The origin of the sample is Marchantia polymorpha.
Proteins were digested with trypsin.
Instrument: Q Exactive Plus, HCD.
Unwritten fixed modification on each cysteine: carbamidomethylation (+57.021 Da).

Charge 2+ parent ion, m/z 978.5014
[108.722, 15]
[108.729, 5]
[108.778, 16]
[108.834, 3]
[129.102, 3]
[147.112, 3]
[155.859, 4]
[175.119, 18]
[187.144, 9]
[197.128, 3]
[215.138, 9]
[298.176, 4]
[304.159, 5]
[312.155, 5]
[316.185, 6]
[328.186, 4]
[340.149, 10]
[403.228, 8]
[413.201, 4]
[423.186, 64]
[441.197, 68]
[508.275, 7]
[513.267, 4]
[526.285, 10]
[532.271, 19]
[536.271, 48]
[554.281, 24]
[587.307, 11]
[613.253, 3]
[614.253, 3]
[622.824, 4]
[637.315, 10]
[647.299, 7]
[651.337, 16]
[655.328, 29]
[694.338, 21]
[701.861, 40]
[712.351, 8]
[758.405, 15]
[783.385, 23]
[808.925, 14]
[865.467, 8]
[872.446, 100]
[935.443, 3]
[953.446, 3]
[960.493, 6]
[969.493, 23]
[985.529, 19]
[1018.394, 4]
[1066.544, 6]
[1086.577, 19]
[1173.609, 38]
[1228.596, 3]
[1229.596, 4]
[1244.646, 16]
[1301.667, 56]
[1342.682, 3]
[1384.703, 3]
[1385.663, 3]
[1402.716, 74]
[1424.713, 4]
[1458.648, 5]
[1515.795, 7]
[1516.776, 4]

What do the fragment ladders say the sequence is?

The precursor is at m/z 978.5014, its charge is 2+, and its neutral mass is 1954.988 Da.

y fragments, read from the C-terminus, starting with one water and one proton (19.018):
y1 175.119: +156.101 = R
y2 304.159: +129.040 = E
y3 403.228: +99.069 = V
y4 532.271: +129.043 = E
y5 647.299: +115.028 = D
y7 872.446: +225.147 = a gap that may be K + P (this step gives no order)
y8 985.529: +113.083 = L/I
y9 1086.577: +101.048 = T
y10 1173.609: +87.032 = S
y11 1244.646: +71.037 = A
y12 1301.667: +57.021 = G
y13 1402.716: +101.049 = T
y14 1515.795: +113.079 = L/I
Between the last y ion and the whole peptide (MH+): 440.20 = a gap, left open

Starting from a proton (1.007), the b series reads from the N-terminus:
b(n) 340.149: +339.142 = a gap, left open
b(n) 441.197: +101.048 = T
b(n) 554.281: +113.084 = L/I
b(n) 655.328: +101.047 = T
b(n) 712.351: +57.023 = G
b(n) 783.385: +71.034 = A
b(n) 1424.713: +641.328 = a gap, left open

Together the steps give <gap 339.142>TLTGASTL<gap 225.147>DEVER, with each open stretch written as its mass. Each L may be isoleucine.

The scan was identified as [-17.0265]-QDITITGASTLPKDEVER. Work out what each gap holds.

339.142 = [-17.0265]-QDI (calculated 339.143)
225.147 = PK (calculated 225.148)
Total: 1954.985 Da calculated, 1954.988 Da from the precursor.

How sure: 0.99
Labelled peaks: 175.119 is y1, 187.144 is int IT-CO, 197.128 is int IT-H2O, 215.138 is int IT, 298.176 is int TIT-H2O, 304.159 is y2, 312.155 is a3, 316.185 is int TIT, 340.149 is b3, 403.228 is y3, 413.201 is a4, 423.186 is b4-H2O, 441.197 is b4, 526.285 is a5, 532.271 is y4, 536.271 is b5-H2O, 554.281 is b5, 587.307 is y10(2+), 622.824 is y11(2+), 637.315 is b6-H2O, 647.299 is y5, 651.337 is y12(2+), 655.328 is b6, 694.338 is b7-H2O, 701.861 is y13(2+), 712.351 is b7, 758.405 is y14(2+), 783.385 is b8, 808.925 is y15(2+), 865.467 is y16(2+), 872.446 is y7, 969.493 is p-H2O(2+), 985.529 is y8, 1066.544 is b11-H2O, 1086.577 is y9, 1173.609 is y10, 1244.646 is y11, 1301.667 is y12, 1384.703 is y13-H2O, 1402.716 is y13, 1424.713 is b14, 1515.795 is y14